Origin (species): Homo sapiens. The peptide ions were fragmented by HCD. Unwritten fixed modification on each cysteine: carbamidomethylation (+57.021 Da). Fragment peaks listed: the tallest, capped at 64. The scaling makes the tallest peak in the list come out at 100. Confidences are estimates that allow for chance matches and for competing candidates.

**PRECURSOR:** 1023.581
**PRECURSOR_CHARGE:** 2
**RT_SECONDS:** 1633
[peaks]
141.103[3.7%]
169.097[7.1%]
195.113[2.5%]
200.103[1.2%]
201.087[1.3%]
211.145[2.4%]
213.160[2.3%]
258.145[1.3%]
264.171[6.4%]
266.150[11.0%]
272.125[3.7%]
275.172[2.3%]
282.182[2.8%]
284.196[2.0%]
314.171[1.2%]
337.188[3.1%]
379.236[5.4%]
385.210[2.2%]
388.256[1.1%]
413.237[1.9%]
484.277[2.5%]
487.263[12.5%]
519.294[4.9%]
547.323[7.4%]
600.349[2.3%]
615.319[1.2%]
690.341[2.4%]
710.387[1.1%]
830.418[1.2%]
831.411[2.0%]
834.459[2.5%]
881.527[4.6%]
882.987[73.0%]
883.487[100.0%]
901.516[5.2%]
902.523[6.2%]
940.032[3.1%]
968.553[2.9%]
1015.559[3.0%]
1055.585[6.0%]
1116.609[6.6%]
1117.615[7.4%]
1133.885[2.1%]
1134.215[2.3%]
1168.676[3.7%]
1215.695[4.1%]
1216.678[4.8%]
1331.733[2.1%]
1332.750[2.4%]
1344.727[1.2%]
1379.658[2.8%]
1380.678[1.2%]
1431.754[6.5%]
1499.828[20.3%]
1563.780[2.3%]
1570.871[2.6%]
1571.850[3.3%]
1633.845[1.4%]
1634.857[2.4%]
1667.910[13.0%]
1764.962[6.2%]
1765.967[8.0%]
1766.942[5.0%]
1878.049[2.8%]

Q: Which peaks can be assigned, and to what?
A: a2 at 141.10; b2 at 169.10; internal-PP at 195.11; internal-PL at 211.15; b3-18 at 264.17; internal-PPA at 266.15; internal-SSP at 272.13; b3 at 282.18; internal-PAPA at 337.19; b4 at 379.24; internal-LSSP at 385.21; y4 at 487.26; y10-18^2 at 519.29; b6 at 547.32; y5 at 600.35; y16^2 at 834.46; y8 at 881.53; y17^2 at 882.99; y17^2 13C at 883.49; y9 at 968.55; y10 at 1055.59; y11 at 1168.68; y12 at 1331.73; y14 at 1499.83; y15 at 1570.87; y16 at 1667.91; y17 at 1764.96; y17 13C at 1765.97; y18 at 1878.05

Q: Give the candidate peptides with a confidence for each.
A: APLPPAPAYLSSPLALPSQR (highly likely, 90%)